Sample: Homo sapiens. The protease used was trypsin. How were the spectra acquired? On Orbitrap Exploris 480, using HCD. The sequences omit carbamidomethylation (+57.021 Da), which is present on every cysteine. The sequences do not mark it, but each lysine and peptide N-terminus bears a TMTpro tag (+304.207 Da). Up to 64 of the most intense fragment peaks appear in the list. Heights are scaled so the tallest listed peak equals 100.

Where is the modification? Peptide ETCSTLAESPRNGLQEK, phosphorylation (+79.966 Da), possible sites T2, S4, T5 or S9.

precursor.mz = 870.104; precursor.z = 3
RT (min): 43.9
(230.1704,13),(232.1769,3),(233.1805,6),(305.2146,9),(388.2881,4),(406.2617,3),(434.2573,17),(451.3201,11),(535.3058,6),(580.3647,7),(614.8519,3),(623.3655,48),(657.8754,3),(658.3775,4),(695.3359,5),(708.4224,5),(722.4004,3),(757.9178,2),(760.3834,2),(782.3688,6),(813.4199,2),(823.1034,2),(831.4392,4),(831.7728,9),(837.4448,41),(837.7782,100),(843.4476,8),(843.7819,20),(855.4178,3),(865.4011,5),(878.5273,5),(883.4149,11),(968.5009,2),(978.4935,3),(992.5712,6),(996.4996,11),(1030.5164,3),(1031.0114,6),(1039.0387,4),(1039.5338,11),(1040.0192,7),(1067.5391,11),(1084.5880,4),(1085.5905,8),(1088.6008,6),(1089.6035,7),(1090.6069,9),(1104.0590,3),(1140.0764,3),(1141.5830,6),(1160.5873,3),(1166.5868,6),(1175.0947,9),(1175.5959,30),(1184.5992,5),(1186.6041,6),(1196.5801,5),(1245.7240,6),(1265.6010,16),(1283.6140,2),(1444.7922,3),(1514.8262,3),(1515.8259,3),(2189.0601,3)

Supporting ion data: b5 at 883.4149, b6 at 996.4996 and b7 at 1067.5391. Fit: S9, not T5. b5 at 883.4149, b6 at 996.4996 and b7 at 1067.5391: consistent with S9, not with S4. b5 at 883.4149, b6 at 996.4996 and b7 at 1067.5391 can be matched with the modification on S9, but not with it on T2. The peptide is ETCSTLAES(+79.97)PRNGLQEK; the site is S9.

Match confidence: very strong, 99%
Peaks accounted for:
cleaved tag	305.2146
a1	406.2617
b1	434.2573
y1	451.3201
b2	535.3058
y2	580.3647
y8-NH3++	614.8519
y8++	623.3655
y9-H3PO4++	657.8754
y9-H3PO4++ isotope	658.3775
b3	695.3359
y3	708.4224
y10-H3PO4++	722.4004
y11-H3PO4++	757.9178
b4	782.3688
precursor-H3PO4+++	837.4448
precursor-H3PO4+++ isotope	837.7782
a5	855.4178
b5-H2O	865.4011
y5	878.5273
b5	883.4149
a6	968.5009
b6-H2O	978.4935
y6	992.5712
b6	996.4996
y16-H3PO4++	1039.0387
b7	1067.5391
b8	1196.5801
y8	1245.7240
b9-H3PO4	1265.6010
y11-H3PO4	1514.8262
y11-H3PO4 isotope	1515.8259